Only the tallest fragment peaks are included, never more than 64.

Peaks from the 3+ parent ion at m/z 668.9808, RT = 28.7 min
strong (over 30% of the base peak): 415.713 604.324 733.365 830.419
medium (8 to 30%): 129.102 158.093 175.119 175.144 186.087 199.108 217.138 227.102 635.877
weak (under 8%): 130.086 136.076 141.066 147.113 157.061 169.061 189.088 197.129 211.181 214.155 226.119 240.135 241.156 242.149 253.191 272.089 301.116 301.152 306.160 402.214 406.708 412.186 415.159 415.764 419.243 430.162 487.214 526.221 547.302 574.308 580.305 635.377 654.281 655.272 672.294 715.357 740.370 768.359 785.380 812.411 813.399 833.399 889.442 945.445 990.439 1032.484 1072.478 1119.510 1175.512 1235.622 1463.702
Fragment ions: 175.119 -> y1 +R; 306.160 -> y2 +M; 419.243 -> y3 +I; 547.302 -> y4 +Q; 604.324 -> y5 +G; 733.365 -> y6 +E; 830.419 -> y7 +P; 415.713 -> y7++; 945.445 -> y8 +D; 1032.484 -> y9 +S; 1119.510 -> y10 +S; 186.087 -> b2 +NA; 301.116 -> b3 +D; 415.159 -> b4 +N; 672.294 -> b6 +KE; 785.380 -> b7 +L; 1175.512 -> b11; 402.214 -> y3-NH3; 715.357 -> y6-H2O; 812.411 -> y7-H2O; 813.399 -> y7-NH3; 406.708 -> y7-H2O++; 169.061 -> b2-NH3; 526.221 -> b5-NH3; 654.281 -> b6-H2O; 655.272 -> b6-NH3; 768.359 -> b7-NH3; 158.093 -> a2; 189.088 -> int. TS; 199.108 -> int. PE-CO; 214.155 -> int. QI-CO; 227.102 -> int. PE; 242.149 -> int. QI; 412.186 -> int. PEGQ; 487.214 -> int. DNKE
Suggested sequence: NADNKELTSSDPEGQIMR
Certainty: 0.99
PTMs: none; Explained intensity: 75%; Bond coverage: 15 of 17; Source protein: Glycophorin-binding protein 130 (GBP130, Q8I6U8); Position in protein: 419-436; Taxon: Plasmodium falciparum; Neutral mass: 2003.921 Da; Stretches of unproven order: N1-A2, K5-E6

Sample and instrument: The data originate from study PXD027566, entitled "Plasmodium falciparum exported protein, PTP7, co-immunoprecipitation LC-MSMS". The sample was sourced from Plasmodium falciparum 3D7. Recorded for this sample: material: infected red blood cells, mid-trophozoite stage; genotype: PTP7-GFP endogenous tag; treatment: GFP-Trap pull-down of PTP7-GFP; time: mid-trophozoite stage; medium: RPMI 1640 with human serum and AlbuMAX II, human red blood cells; extract: co-immunoprecipitation eluate (GFP-Trap). Proteins were digested with trypsin. The instrument was Q Exactive HF.